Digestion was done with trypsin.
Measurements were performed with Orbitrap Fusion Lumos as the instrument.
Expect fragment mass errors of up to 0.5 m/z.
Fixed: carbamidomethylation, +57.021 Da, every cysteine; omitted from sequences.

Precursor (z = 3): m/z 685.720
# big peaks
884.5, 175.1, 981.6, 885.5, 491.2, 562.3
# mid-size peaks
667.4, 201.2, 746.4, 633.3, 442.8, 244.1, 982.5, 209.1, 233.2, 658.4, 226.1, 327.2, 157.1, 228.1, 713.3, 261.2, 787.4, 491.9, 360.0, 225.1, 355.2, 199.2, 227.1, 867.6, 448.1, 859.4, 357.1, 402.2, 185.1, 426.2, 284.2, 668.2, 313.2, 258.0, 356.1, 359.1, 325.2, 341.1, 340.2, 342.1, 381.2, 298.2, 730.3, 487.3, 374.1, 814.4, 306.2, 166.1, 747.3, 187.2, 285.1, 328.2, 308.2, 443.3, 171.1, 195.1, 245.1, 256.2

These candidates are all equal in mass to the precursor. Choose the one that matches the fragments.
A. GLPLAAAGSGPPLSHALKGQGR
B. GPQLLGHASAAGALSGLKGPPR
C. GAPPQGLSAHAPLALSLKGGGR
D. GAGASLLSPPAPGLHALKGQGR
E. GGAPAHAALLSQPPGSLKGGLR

E
Matched fragment ions of the b and y series: 6 for A, 5 for B, 3 for C, 4 for D and 14 for E.

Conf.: 0.99
Marked peaks: 884.5 [y9], 175.1 [y1], 981.6 [y10], 885.5 [y9 iso1], 491.2 [b6], 562.3 [b7], 746.4 [b9], 633.3 [b8], 442.8 [y9++], 982.5 [y10 iso1], 327.2 [y3-H2O], 157.1 [y1-H2O], 787.4 [y8], 859.4 [b10], 402.2 [y4], 730.3 [y7]